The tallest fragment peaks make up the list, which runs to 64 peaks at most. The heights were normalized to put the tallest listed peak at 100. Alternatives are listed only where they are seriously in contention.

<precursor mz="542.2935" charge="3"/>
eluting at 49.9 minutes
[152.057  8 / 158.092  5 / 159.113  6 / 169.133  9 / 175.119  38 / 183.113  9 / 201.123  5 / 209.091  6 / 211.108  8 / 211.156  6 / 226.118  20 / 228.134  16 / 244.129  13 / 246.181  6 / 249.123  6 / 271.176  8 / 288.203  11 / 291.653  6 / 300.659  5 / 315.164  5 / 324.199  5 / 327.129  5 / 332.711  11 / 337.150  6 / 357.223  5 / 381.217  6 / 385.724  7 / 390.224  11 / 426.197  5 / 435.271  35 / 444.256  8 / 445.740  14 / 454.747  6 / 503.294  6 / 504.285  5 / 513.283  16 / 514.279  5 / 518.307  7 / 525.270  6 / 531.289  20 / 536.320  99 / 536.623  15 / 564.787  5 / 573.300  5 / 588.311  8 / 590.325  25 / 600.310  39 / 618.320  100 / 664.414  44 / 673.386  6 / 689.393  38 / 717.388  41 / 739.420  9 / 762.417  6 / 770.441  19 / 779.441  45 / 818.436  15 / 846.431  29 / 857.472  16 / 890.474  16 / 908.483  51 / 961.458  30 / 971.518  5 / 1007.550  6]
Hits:
  RVTSSSVEDKTFIR [99%]
PTMs: none | Formula: C69H117N21O24 | Calculated monoisotopic mass: 1623.8580 Da | Share of listed intensity explained: 81% | Bond coverage: 11 of 13 | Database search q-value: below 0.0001 | Protein: Lipoprotein, SmpA/OmlA family (SPO2490, Q5LQJ9) | Residues: 126-139 | Organism: Ruegeria pomeroyi
Annotation:
[152.057  8 "?" / 158.092  5 "y1-NH3" / 159.113  6 "?" / 169.133  9 "?" / 175.119  38 "y1" / 183.113  9 "internal VT-H2O" / 201.123  5 "internal VT" / 209.091  6 "?" / 211.108  8 "?" / 211.156  6 "?" / 226.118  20 "?" / 228.134  16 "?" / 244.129  13 "internal DK" / 246.181  6 "?" / 249.123  6 "internal TF" / 271.176  8 "y2-NH3" / 288.203  11 "y2" / 291.653  6 "?" / 300.659  5 "b6-H2O++" / 315.164  5 "?" / 324.199  5 "y5-NH3++" / 327.129  5 "?" / 332.711  11 "y5++" / 337.150  6 "?" / 357.223  5 "b3" / 381.217  6 "y6-H2O++" / 385.724  7 "?" / 390.224  11 "y6++" / 426.197  5 "?" / 435.271  35 "y3" / 444.256  8 "b4" / 445.740  14 "y7-H2O++" / 454.747  6 "y7++" / 503.294  6 "a5" / 504.285  5 "?" / 513.283  16 "b5-H2O" / 514.279  5 "?" / 518.307  7 "y4-H2O" / 525.270  6 "?" / 531.289  20 "b5" / 536.320  99 "y4" / 536.623  15 "parent-NH3+++" / 564.787  5 "?" / 573.300  5 "?" / 588.311  8 "?" / 590.325  25 "a6" / 600.310  39 "b6-H2O" / 618.320  100 "b6" / 664.414  44 "y5" / 673.386  6 "?" / 689.393  38 "a7" / 717.388  41 "b7" / 739.420  9 "?" / 762.417  6 "y6-NH3" / 770.441  19 "?" / 779.441  45 "y6" / 818.436  15 "a8" / 846.431  29 "b8" / 857.472  16 "?" / 890.474  16 "y7-H2O" / 908.483  51 "y7" / 961.458  30 "b9" / 971.518  5 "?" / 1007.550  6 "y8"]

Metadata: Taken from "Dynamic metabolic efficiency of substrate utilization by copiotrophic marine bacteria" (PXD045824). The study covers Alteromonas macleodii and Ruegeria pomeroyi DSS-3. Conditions of this sample: strain: DSS-3; material: cells; medium: glucose + acetate. The enzyme used for digestion was trypsin. Acquisition was done on Orbitrap Fusion.